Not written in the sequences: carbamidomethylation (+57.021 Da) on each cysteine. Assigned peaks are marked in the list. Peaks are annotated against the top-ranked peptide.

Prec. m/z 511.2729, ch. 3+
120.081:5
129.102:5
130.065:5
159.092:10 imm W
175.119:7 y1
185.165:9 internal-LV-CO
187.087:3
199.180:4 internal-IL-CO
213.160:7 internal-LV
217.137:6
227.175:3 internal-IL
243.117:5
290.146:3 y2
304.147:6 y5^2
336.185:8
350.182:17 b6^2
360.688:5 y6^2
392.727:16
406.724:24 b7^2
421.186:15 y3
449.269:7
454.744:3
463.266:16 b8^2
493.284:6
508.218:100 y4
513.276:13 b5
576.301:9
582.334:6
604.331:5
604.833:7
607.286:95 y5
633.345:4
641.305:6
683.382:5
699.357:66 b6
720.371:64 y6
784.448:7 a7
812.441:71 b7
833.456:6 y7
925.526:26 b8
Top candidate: AREGVWILVSMDR
Reliability: high, 99%
Runners-up: none close
Theoretical neutral mass: 1530.7977 Da | Error: -0.5 ppm | Cleavages seen: 8 of 12 | Observed mass: 1530.797 Da

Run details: The sample: run type: standard. The spectra were recorded with HCD fragmentation. The sample consists of synthetic peptides.